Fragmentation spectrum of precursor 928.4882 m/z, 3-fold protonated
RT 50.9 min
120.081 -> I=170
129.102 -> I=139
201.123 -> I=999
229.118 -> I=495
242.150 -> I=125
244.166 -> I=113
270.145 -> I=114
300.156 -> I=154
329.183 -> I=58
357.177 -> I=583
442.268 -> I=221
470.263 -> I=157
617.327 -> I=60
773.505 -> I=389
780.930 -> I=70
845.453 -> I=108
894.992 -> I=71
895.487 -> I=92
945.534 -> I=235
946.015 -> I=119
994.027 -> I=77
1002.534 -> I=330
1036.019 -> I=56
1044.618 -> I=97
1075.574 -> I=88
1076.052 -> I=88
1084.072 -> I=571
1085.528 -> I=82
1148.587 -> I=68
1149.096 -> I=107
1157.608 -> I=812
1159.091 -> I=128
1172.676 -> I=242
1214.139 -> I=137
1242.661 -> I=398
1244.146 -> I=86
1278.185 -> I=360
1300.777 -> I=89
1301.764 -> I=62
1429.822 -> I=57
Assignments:
- 244.166: y2+ +PK
- 773.505: y6+
- 945.534: y8+ +GD
- 1044.618: y9+ +V
- 1172.676: y11+ +GA
- 1300.777: y12+ +K
- 1429.822: y13+ +E
- 780.930: y14++ +M
- 845.453: y15++ +E
- 894.992: y16++ +V
- 1002.534: y18++ +NT
- 1084.072: y19++ +Y
- 1157.608: y20++ +F
- 1214.139: y21++ +L
- 1242.661: y22++ +G
- 1278.185: y23++ +A
- 229.118: b2+ +DI
- 300.156: b3+ +A
- 357.177: b4+ +G
- 470.263: b5+ +L
- 617.327: b6+ +F
- 129.102: y1-H2O+
- 994.027: y18-NH3++
- 1148.587: y20-H2O++
- 1149.096: y20-NH3++
- 201.123: a2+
- 329.183: a4+
- 442.268: a5+
- 242.150: internal IAG
- 120.081: F immonium
- 895.487: y16++ isotope
Call: DIAGLFYNTVEMEKGAVGDIRIFPK
Conf.: 99%
PTMs: none | Formula: C127H199N31O37S | Calculated monoisotopic mass: 2782.4364 Da | Precursor mass error: +2.3 ppm | Bond coverage: 16 of 24 | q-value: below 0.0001 | Taxon: Akkermansia muciniphila | Measured neutral mass: 2782.443 Da | Stretches of unproven order: D1-I2, N8-T9, G15-A16, G18-D19, I20-F23, P24-K25

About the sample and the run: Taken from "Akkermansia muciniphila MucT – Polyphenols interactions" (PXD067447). Taxonomy: Akkermansia muciniphila ATCC BAA-835. The study examines how the gut bacterium Akkermansia muciniphila MucT adapts at the proteome level to dietary proanthocyanidins, with attention to iron acquisition and xenosiderophore uptake. Cultures were grown in basal medium with cranberry PACs, grape skin PACs, urolithin A or a vehicle control, in triplicate, and harvested after 12 and 21 hours. The sample: strain: MucT (ATCC BAA-835); material: cells; medium: basal medium; treatment: vehicle control; time: 12 h. The protease used was trypsin. Fragmentation by HCD; spectra measured on Orbitrap Exploris 480.